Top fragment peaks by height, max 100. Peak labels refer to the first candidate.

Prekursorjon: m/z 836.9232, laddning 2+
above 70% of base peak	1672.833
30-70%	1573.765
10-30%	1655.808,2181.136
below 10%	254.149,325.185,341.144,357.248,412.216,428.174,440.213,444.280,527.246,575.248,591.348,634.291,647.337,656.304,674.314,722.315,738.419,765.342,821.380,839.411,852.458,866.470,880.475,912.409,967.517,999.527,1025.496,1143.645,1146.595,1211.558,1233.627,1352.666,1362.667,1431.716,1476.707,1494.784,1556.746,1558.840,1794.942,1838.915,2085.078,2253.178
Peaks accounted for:
| m/z | ion |
|---|---|
| 357.25 | y3 +PLK |
| 444.28 | y4 +S |
| 591.35 | y5 +F |
| 738.42 | y6 +F |
| 852.46 | y7 +N |
| 999.53 | y8 +F |
| 1146.60 | y9 +F |
| 1233.63 | y10 +S |
| 1362.67 | y11 +E |
| 1476.71 | y12 +N |
| 1573.77 | y13 +P |
| 440.21 | b4 |
| 527.25 | b5 +S |
| 674.31 | b6 +F |
| 821.38 | b7 +F |
| 1556.75 | y13-NH3 |
| 656.30 | b6-H2O |
| 1211.56 | b10-H2O |
| 412.22 | a4 |
| 1672.83 | precursor |
| 341.14 | internal-PNE |
| 428.17 | internal-PNES |
| 575.25 | internal-PNESF |
| 722.32 | internal-PNESFF |
Sequence: VPNESFFNFFSPLK, 99%
Formula: C82H113N17O21; Calculated mass: 1671.8297 Da; Matched intensity: 77%; Bond coverage: 11 of 13; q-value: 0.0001; From protein: Nucleosome assembly protein 1-like 4 (Nap1l4, Q78ZA7); Residues: 284-297; Taxon: Mus musculus; Neutral mass: 1671.832 Da; Cleavage: one end was not made by the enzyme; Order not shown by the fragments: P12-K14

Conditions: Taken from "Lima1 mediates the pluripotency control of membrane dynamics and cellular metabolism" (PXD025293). The biological source of the sample is Mus musculus. Sample details: treatment: proximity-dependent biotinylation of Lima1 interactors; extract: anti-biotin antibody enrichment of biotinylated peptides. Proteolysis: trypsin. For these measurements the instrument was timsTOF Pro. These are deconvoluted peaks, so an ion of higher charge, the precursor included, can appear at its 1+ m/z.